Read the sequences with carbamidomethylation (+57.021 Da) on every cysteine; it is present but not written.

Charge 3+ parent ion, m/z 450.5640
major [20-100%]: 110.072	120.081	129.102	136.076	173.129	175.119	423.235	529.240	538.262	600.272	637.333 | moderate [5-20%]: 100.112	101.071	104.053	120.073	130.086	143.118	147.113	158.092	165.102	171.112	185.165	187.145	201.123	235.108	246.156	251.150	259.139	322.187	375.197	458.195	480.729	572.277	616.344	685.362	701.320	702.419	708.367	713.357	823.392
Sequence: ERGDAALVDFTR (0.99)
Molecular formula: C57H92N18O20
Error: -2.5 ppm
Backbone bonds with an ion: 7 of 11
Stretches of unproven order: E1-D4, F10-T11
Peaks accounted for:
immonium F: 120.081
y(1)-NH3: 158.092
y(1): 175.119
y(2)-NH3: 259.139
y(3): 423.235
b(4): 458.195
b(5): 529.240
y(4): 538.262
a(6): 572.277
b(6): 600.272
y(5): 637.333
a(7): 685.362
b(7): 713.357

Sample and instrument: Cleavage enzyme: trypsin. The spectra come from Q Exactive, and fragmentation was by HCD.